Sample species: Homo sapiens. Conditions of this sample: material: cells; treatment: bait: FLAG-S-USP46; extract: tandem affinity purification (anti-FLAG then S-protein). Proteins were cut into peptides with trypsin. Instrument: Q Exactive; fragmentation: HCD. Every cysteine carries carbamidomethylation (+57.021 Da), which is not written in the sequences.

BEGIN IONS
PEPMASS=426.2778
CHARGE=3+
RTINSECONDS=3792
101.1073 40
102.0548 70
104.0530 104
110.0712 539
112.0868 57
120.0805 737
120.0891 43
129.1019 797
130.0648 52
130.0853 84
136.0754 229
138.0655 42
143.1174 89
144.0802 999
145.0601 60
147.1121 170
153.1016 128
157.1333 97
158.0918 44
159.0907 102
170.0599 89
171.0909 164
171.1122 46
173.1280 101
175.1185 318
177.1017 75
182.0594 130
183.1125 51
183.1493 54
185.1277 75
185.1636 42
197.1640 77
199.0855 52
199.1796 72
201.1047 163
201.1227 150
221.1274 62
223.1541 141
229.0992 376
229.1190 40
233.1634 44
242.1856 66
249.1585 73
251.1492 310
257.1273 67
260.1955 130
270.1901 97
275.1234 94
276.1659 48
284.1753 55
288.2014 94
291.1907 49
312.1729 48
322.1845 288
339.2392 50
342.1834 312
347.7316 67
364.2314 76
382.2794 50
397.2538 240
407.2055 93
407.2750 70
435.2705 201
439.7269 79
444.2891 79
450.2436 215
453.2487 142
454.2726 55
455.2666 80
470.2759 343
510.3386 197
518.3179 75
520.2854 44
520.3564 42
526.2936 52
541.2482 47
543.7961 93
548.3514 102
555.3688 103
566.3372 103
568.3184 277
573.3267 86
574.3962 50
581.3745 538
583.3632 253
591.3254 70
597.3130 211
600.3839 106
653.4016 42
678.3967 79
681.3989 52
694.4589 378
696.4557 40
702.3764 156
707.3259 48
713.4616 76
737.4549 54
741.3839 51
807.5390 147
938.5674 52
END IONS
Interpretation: KLPMILALHLK, near certain
Explained intensity: 40%
Backbone bonds with an ion: 9 of 10
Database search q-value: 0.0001
Neutral mass: 1275.812 Da
Fragment matches: {"y1-H2O": 129.1019, "imm(H)": 110.0712, "y5": 581.3745, "y6": 694.4589, "b4": 470.2759, "internal LPM": 342.1834, "internal ALH": 322.1845, "b5": 583.3632, "y3": 397.2538, "internal LALH": 435.2705, "y4": 510.3386, "y1": 147.1121, "y7": 807.5390, "b4-NH3": 453.2487, "y2": 260.1955, "imm(M)": 104.0530, "a5": 555.3688, "b5-NH3": 566.3372, "y1-NH3": 130.0853, "internal LPMI": 455.2666, "internal LHL": 364.2314, "y9++": 518.3179, "y6++": 347.7316, "b2": 242.1856, "y8": 938.5674, "b3": 339.2392, "y5++": 291.1907, "a1": 101.1073, "b6": 696.4557}